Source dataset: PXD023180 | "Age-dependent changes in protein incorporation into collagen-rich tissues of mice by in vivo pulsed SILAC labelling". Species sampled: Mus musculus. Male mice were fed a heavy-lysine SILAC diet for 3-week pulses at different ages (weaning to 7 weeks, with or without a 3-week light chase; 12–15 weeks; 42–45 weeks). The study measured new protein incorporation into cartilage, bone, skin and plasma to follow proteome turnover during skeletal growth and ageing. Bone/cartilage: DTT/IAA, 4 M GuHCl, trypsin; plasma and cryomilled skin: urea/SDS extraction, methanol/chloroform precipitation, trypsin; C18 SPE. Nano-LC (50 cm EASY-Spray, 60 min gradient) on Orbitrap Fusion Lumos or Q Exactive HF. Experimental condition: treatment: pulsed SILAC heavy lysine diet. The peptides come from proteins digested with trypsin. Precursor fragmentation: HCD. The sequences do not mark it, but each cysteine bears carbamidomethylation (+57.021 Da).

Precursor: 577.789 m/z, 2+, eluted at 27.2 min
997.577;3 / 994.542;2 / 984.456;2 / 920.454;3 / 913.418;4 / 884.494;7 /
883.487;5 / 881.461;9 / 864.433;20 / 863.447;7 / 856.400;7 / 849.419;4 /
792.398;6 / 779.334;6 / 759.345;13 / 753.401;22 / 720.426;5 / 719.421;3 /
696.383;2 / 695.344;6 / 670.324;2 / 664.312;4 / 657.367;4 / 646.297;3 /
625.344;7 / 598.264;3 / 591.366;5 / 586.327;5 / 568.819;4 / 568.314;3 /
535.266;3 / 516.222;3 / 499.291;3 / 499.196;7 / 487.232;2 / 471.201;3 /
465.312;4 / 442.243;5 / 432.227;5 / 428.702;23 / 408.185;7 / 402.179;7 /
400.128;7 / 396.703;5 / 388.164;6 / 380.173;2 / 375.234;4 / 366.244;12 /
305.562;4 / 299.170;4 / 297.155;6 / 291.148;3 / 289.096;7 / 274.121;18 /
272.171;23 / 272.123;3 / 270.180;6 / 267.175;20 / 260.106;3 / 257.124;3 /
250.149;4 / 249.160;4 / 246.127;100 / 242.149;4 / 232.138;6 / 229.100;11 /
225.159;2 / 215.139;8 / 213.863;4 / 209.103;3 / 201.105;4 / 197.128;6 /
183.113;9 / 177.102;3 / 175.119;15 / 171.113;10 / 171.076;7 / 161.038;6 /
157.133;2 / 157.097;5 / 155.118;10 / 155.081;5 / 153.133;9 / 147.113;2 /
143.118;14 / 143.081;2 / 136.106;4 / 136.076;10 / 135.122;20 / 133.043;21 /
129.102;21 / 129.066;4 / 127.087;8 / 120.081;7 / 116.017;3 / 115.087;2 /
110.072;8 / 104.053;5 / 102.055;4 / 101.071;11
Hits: {"CLQGACVVNK(+6)": 0.99}
Modified residues: a heavy SILAC label on K10 | Explained intensity: 41% | Protein: Prolow-density lipoprotein receptor-related protein 1 (Lrp1, Q91ZX7) | Protein positions: 4348-4357 | Species: Mus musculus | Measured neutral mass: 1153.563 Da
Labelled peaks: 246.127 [a(2)], 753.401 [y(7)], 133.043 [a(1)], 267.175 [y(2)], 135.122 [y(1)-H2O], 864.433 [y(8)-NH3], 274.121 [b(2)], 366.244 [y(3)], 101.071 [imm Q], 881.461 [y(8)], 153.133 [y(1)], 625.344 [y(5)], 289.096 [internal GAC], 402.179 [b(3)], 388.164 [internal GACV], 136.106 [y(1)-NH3], 465.312 [y(4)], 250.149 [y(2)-NH3], 299.170 [internal LQG], 257.124 [internal QGA], 994.542 [y(9)], 696.383 [y(6)]